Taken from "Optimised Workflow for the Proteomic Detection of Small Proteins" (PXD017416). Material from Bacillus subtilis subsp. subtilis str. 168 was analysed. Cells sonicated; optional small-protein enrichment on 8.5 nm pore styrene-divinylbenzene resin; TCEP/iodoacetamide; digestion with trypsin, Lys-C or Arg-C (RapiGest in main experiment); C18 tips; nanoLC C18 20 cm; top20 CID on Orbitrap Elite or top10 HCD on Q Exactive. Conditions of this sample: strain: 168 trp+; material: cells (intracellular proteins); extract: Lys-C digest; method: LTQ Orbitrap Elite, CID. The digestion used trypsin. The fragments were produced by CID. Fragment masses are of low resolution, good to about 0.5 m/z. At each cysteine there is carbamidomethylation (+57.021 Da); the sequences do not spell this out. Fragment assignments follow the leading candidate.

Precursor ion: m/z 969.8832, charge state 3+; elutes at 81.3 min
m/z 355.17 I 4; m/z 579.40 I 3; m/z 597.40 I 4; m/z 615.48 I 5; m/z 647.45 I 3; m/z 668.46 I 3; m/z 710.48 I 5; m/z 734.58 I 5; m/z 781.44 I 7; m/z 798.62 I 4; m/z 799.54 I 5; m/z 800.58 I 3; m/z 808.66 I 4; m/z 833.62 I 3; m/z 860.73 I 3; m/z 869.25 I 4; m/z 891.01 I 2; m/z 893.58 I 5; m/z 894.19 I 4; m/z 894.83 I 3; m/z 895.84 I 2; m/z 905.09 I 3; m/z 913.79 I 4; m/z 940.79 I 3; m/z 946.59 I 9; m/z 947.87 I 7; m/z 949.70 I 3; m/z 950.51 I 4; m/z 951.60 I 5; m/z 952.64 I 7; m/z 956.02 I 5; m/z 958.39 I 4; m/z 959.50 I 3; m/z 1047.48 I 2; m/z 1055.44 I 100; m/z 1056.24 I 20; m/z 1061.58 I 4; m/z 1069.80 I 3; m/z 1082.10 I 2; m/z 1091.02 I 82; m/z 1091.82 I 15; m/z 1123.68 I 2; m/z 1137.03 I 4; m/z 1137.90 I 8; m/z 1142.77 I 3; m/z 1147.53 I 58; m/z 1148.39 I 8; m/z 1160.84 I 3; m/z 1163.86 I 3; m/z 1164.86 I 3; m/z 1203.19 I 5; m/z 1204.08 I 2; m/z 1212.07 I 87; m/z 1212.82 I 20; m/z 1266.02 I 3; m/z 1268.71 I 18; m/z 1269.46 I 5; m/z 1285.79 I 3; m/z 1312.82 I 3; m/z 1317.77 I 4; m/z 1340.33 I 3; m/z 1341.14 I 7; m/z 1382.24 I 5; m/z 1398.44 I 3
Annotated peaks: 647.45 [y6], 734.58 [y7 +S], 833.62 [y8 +V], 946.59 [y9 +I], 1061.58 [y10 +D], 1160.84 [y11 +V], 893.58 [y17²⁺], 1055.44 [y20²⁺ +PLI], 1091.02 [y21²⁺ +A], 1147.53 [y22²⁺ +L], 1212.07 [y23²⁺ +E], 1268.71 [y24²⁺ +I], 615.48 [b6], 799.54 [b8 +LA], 1142.77 [y11-H2O], 597.40 [b6-H2O], 710.48 [b7-H2O], 800.58 [b8+i]
Top hit: LN(deam)GSIELAPLIGLADRIVDIVSTGQTLK - 0.50
Measured neutral mass: 2906.628 Da